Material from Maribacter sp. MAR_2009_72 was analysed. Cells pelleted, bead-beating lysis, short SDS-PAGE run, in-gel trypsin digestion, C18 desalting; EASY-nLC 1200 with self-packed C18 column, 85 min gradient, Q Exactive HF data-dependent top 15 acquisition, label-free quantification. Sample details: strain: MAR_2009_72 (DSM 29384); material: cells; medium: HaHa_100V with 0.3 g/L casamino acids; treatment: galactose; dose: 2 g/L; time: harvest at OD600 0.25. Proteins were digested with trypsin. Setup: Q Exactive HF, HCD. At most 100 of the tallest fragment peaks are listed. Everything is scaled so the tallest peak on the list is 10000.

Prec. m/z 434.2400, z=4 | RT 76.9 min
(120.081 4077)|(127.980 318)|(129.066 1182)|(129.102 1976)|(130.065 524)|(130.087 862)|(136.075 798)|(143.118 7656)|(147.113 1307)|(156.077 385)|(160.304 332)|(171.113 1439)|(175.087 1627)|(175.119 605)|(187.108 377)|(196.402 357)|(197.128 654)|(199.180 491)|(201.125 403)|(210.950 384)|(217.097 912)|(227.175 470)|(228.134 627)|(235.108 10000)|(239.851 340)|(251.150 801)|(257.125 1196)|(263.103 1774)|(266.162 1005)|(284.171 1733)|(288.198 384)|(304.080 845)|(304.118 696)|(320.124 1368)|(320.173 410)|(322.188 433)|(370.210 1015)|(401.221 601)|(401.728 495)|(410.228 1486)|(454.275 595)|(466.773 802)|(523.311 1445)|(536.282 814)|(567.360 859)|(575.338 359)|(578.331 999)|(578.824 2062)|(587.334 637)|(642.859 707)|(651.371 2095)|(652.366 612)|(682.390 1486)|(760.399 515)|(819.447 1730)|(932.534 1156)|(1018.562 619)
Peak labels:
y1: 147.113
y2: 284.171
y4: 454.275
y5: 567.360
y6: 682.390
y6 3+: 228.134
y7: 819.447
y7 2+: 410.228
y8: 932.534
y8 2+: 466.773
y9 2+: 523.311
y10 2+: 587.334
y12 2+: 651.371
b2: 263.103
b3: 320.124
y1-H2O: 129.102
y1-NH3: 130.087
y2-H2O: 266.162
y7-H2O 2+: 401.221
y10-H2O 2+: 578.331
y10-NH3 2+: 578.824
y12-NH3 2+: 642.859
a2: 235.108
internal-GA: 129.066
internal-GI-CO: 143.118
internal-GI: 171.113
internal-IL-CO: 199.180
internal-IL: 227.175
internal-LH: 251.150
internal-GAQ: 257.125
internal-IGAQ: 370.210
F immonium: 120.081
Assignment: DFGIGAQILHDLGIHK, secure, 99%
Modified residues: none
Formula: C79H124N22O22
Monoisotopic mass: 1732.9261 Da
Error: +2.8 ppm
Matched intensity: 80%
Bond coverage: 12 of 15
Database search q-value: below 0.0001
Protein match: 3,4-dihydroxy-2-butanone 4-phosphate synthase (ribB, A0A1H4QZE1)
Residues the ladder does not order: D1-F2, G5-A6, G13-I14